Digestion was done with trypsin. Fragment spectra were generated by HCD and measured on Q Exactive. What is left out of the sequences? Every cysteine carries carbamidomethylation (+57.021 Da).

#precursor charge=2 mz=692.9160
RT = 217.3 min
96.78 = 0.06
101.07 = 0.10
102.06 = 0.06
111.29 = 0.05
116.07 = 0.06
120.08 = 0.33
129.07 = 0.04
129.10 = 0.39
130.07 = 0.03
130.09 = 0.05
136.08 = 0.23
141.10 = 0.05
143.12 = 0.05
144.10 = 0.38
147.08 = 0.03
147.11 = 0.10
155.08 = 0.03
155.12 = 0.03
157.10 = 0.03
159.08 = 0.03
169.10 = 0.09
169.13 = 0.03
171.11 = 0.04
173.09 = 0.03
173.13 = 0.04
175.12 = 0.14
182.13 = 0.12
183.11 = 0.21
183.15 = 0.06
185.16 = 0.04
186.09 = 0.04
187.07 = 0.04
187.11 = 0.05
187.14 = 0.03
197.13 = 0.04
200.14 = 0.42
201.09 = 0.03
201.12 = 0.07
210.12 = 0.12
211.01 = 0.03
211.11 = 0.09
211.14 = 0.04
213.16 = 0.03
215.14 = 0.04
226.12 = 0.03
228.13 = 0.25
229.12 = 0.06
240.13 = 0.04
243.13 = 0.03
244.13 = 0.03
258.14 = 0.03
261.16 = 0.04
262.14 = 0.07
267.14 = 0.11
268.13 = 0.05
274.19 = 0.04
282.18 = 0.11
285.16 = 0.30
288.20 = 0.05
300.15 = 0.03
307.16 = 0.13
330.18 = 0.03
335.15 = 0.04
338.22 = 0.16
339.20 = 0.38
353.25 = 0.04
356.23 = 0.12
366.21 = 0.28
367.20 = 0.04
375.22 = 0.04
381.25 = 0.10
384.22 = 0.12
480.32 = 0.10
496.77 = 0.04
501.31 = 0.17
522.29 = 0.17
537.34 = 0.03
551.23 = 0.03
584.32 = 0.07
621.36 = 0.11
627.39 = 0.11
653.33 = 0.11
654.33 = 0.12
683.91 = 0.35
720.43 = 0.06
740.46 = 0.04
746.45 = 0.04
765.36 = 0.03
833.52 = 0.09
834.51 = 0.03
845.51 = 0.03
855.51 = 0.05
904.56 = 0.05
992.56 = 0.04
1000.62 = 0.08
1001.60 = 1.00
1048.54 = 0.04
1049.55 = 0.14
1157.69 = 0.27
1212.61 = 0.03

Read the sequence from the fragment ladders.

The precursor's neutral mass is 1383.817 Da, given m/z 692.9160 and charge 2+.

y series, C-terminal end first, starting from the mass of water plus a proton (19.018):
y1 147.11: +128.09 = K
y2 262.14: +115.03 = maybe D
y3 375.22: +113.08 = L/I
y4 522.29: +147.07 = F
y5 621.36: +99.07 = V
y6 720.43: +99.07 = V
y7 833.52: +113.09 = L/I
y8 904.56: +71.04 = A
y9 1001.60: +97.04 = P
y ion 1157.69: +156.09 = a mass that would fit R, or G + V
Gap from the last y ion to MH+: 227.13 = a mass that would fit A + R, or L/I + N, or Q + V

The b series is read from the N-terminus and starts from a proton (1.007):
b2 228.13: +227.12 = a mass that would fit A + R, or L/I + N, or Q + V
b3 285.16: +57.03 = G
b4 384.22: +99.06 = V

Sequence with mass gaps: <227.12>GVPALVVFL<115.03>K. I and L are not distinguished.

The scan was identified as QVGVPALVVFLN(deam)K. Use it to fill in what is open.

QV accounts for the 227.12 gap (calc. 227.127).
N(deam) accounts for the 115.03 gap (calc. 115.027).
The peptide's calculated mass is 1383.813 Da.

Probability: 99%
Assigned peaks:
147.11	y(1) +K
262.14	y(2) +N(deam)
375.22	y(3) +L
522.29	y(4) +F
621.36	y(5) +V
720.43	y(6) +V
833.52	y(7) +L
904.56	y(8) +A
1001.60	y(9) +P
501.31	y(9) 2+
1157.69	y(11) +GV
228.13	b(2) +QV
285.16	b(3) +G
384.22	b(4) +V
129.10	y(1)-H2O
130.09	y(1)-NH3
244.13	y(2)-H2O
210.12	b(2)-H2O
211.11	b(2)-NH3
267.14	b(3)-H2O
268.13	b(3)-NH3
366.21	b(4)-H2O
367.20	b(4)-NH3
746.45	b(8)-H2O
101.07	a(1)
200.14	a(2)
356.23	a(4)
683.91	prec-H2O 2+
141.10	internal PA-CO
157.10	internal VG
169.10	internal PA
169.13	internal VP-CO
185.16	internal LV-CO
197.13	internal VP
201.12	internal LN(deam)-CO
213.16	internal LV
229.12	internal LN(deam)
261.16	internal FL
282.18	internal PAL
381.25	internal VPAL
480.32	internal PALVV
627.39	internal PALVVF
120.08	F immonium